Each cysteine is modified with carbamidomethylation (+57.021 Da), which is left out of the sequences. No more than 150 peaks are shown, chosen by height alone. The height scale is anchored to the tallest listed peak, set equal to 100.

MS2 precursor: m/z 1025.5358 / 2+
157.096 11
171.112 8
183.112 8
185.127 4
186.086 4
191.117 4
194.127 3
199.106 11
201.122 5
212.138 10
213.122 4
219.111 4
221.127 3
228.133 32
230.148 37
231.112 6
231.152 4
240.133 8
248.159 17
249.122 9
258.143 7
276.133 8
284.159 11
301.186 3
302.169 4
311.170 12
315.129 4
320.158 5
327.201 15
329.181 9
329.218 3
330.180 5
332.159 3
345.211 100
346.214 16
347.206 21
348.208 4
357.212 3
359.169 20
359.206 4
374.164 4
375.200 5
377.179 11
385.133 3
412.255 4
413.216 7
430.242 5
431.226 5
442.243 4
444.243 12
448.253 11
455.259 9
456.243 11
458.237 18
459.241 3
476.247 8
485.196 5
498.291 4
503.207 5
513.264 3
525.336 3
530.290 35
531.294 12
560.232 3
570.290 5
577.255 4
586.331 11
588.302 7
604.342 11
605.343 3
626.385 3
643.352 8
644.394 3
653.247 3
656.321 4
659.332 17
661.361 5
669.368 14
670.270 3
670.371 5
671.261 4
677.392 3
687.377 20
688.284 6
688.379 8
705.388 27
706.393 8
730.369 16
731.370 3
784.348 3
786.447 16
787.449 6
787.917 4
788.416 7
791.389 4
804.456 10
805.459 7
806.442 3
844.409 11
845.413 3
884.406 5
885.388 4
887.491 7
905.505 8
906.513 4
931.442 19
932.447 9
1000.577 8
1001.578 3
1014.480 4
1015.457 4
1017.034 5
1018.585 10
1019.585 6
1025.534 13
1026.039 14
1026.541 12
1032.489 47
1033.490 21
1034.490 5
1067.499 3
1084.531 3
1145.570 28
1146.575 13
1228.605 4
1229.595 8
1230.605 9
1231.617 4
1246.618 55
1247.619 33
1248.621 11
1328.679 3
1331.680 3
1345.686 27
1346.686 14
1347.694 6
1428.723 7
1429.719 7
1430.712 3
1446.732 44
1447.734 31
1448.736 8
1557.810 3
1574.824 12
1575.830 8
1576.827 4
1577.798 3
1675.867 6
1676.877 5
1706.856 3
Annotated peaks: 248.16 y2 +TK | 345.21 y3 +P | 530.29 y5 +GQ | 659.33 y6 +E | 730.37 y7 +A | 844.41 y8 +N | 931.44 y9 +S | 1032.49 y10 +T | 1145.57 y11 +I | 1246.62 y12 +T | 1345.69 y13 +V | 1446.73 y14 +T | 1574.82 y15 +K | 787.92 y15(2+) | 1675.87 y16 +T | 157.10 b2 +VG | 228.13 b3 +A | 375.20 b4 +F | 476.25 b5 +T | 604.34 b6 +K | 705.39 b7 +T | 804.46 b8 +V | 905.51 b9 +T | 1018.59 b10 +I | 1577.80 b16 | 230.15 y2-18 | 327.20 y3-18 | 455.26 y4-18 | 456.24 y4-17 | 513.26 y5-17 | 1014.48 y10-18 | 1015.46 y10-17 | 1228.61 y12-18 | 1229.60 y12-17 | 1428.72 y14-18 | 1429.72 y14-17 | 1557.81 y15-17 | 458.24 b5-18 | 586.33 b6-18 | 687.38 b7-18 | 786.45 b8-18 | 887.49 b9-18 | 1000.58 b10-18 | 347.21 a4 | 448.25 a5 | 677.39 a7 | 1025.53 prec(2+) | 171.11 int. PT-28 | 183.11 int. TV-18 | 186.09 int. NA | 191.12 int. AF-28 | 199.11 int. PT | 201.12 int. TV | 219.11 int. AF | 221.13 int. FT-28 | 231.11 int. FT-18 | 249.12 int. FT | 276.13 int. GAF | 284.16 int. TVT-18 | 302.17 int. TVT | 315.13 int. NAE | 320.16 int. AFT | 329.22 int. KTV | 374.16 int. TSNA | 377.18 int. GAFT | 231.15 y2-18+i | 346.21 y3+i | 348.21 a4+i | 459.24 b5-18+i | 531.29 y5+i | 605.34 b6+i | 688.38 b7-18+i | 706.39 b7+i | 731.37 y7+i | 787.45 b8-18+i | 805.46 b8+i | 845.41 y8+i | 906.51 b9+i | 932.45 y9+i | 1001.58 b10-18+i | 1019.59 b10+i | 1026.04 prec(2+)+i | 1026.54 prec(2+)+2i | 1033.49 y10+i | 1034.49 y10+2i | 1146.58 y11+i | 1230.61 y12-17+i | 1231.62 y12-17+2i | 1247.62 y12+i | 1248.62 y12+2i | 1346.69 y13+i | 1347.69 y13+2i | 1430.71 y14-17+i | 1447.73 y14+i | 1448.74 y14+2i | 1575.83 y15+i | 1576.83 y15+2i | 1676.88 y16+i
Best hit: VGAFTKTVTITSNAEGQPTK
Confidence in the match: high
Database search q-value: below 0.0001
Neutral mass: 2049.057 Da

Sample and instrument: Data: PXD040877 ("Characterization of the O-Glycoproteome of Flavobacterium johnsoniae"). The sample comes from Flavobacterium johnsoniae UW101. The sample: strain: UW101; material: soluble fraction; extract: SDS-PAGE gel bands, trypsin digest. Protease used: trypsin. Mass spectrometer used: Orbitrap Fusion Lumos.